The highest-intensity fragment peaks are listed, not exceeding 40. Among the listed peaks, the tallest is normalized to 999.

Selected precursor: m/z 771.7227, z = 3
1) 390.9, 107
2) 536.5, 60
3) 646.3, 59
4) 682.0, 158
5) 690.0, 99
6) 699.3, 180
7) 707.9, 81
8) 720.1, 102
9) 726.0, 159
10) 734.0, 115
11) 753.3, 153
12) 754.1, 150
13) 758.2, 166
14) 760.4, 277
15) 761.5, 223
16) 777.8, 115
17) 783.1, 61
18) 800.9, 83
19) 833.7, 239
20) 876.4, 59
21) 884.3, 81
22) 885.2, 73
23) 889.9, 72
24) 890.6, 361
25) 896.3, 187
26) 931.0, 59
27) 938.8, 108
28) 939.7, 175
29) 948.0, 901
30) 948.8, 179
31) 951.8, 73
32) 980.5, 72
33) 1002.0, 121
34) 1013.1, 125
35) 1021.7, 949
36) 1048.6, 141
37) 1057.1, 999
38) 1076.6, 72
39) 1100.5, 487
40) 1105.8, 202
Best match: LSAFDNTNTSYSSKFLTAAFK [0.99]
PTMs: none | Calculated monoisotopic mass: 2312.1325 Da | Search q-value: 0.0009 | Neutral mass: 2312.146 Da | Order not shown by the fragments: T9-T17, A18-K21
Marked peaks:
- y13++, 726.0
- y14++, 783.1
- y15++, 833.7
- y16++, 890.6
- b17++, 939.7
- y17++, 948.0
- y18++, 1021.7
- y19++, 1057.1
- y20++, 1100.5

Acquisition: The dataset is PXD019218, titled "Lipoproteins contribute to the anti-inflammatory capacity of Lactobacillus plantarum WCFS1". Species sampled: Lactiplantibacillus plantarum WCFS1. Conditions of this sample: strain: WCFS1; material: culture supernatant proteins; medium: chemically defined medium; extract: TCA precipitation, SDS-PAGE gel slices; genotype: lgt deletion mutant; fraction: gel slice 5. The proteins were cleaved with trypsin. Note that the data were acquired on LTQ Orbitrap with CID fragmentation. Fragment masses are of low resolution, good to about 0.5 m/z.